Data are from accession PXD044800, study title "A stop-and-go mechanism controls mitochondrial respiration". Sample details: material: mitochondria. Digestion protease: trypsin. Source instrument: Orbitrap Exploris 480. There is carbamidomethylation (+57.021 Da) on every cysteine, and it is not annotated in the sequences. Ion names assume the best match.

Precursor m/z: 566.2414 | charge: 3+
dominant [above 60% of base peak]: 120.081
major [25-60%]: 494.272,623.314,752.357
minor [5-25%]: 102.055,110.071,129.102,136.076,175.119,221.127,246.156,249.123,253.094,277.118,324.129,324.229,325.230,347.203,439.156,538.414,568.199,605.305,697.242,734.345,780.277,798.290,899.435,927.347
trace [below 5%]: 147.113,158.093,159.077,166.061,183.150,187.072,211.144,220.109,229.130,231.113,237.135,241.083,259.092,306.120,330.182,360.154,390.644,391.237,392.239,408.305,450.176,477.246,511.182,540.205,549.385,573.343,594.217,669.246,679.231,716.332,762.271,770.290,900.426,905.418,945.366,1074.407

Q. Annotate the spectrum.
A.
120.081 immonium F
623.314 y5
752.357 y6
494.272 y4
102.055 immonium E
697.242 b6
780.277 b7-H2O
347.203 y3
798.290 b7
175.119 y1
568.199 b5
734.345 y6-H2O
110.071 immonium H
439.156 b4
324.129 b3
246.156 y2
249.123 int(TF)
605.305 y5-H2O
927.347 b8-H2O
277.118 int(FE)
253.094 int(HD)
221.127 int(TF-CO)
669.246 a6
945.366 b8
159.077 a2
229.130 y2-NH3
231.113 int(TF-H2O)
390.644 b7-H2O++
241.083 int(EE-H2O)
1074.407 b9
770.290 a7
259.092 int(EE)
477.246 y4-NH3
679.231 b6-H2O
158.093 y1-NH3
540.205 a5
187.072 b2
306.120 b3-H2O

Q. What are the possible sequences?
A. DAHDEETFEEFTAR
Est. probability: 0.99

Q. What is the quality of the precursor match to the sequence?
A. We calculate m/z 566.2410, so the error is +0.7 ppm.

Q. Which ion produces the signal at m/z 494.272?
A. m/z 494.272 is labelled y4, which refers to the last 4 residues (FTAR), charge 1+.

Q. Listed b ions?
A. b2, b3, b4, b5, b6, b7, b8 and b9.

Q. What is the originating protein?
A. Cytochrome c oxidase subunit 6, mitochondrial (COX6, P00427), residues 42 to 55.